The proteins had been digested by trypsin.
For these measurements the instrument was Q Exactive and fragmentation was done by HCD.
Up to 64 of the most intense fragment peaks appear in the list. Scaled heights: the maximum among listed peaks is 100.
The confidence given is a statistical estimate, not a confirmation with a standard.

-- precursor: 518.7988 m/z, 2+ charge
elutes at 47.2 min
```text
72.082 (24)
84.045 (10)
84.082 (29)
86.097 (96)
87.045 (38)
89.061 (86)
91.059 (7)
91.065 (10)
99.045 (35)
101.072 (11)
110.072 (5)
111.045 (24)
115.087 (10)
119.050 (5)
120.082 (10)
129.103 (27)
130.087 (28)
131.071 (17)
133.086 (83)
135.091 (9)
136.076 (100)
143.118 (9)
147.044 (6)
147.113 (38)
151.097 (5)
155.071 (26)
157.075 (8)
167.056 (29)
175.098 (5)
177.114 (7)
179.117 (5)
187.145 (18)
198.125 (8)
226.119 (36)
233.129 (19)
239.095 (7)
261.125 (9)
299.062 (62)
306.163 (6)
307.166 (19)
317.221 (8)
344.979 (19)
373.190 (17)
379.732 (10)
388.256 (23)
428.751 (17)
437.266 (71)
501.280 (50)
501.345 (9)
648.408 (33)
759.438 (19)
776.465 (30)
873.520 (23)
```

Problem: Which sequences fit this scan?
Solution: {"YPQFLAGIK": "99%"}

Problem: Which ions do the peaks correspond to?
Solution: immonium Y 136.076, immonium L/I 86.097, y8(2+) 437.266, y1 147.113, internal-PQ 226.119, y6 648.408, y7 776.465, immonium K-NH3 84.082, y1-NH3 130.087, y1-H2O 129.103, y8 873.520, y4 388.256, y7-NH3 759.438, a2 233.129, y8-NH3(2+) 428.751, internal-PQF 373.190, immonium Q 101.072, immonium Q-NH3 84.045, immonium F 120.082, b2 261.125, y5 501.345, y3 317.221, internal-PQ-CO 198.125

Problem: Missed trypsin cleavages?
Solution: No missed sites.

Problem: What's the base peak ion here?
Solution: m/z 136.076 corresponds to immonium Y, i.e. the immonium ion of tyrosine.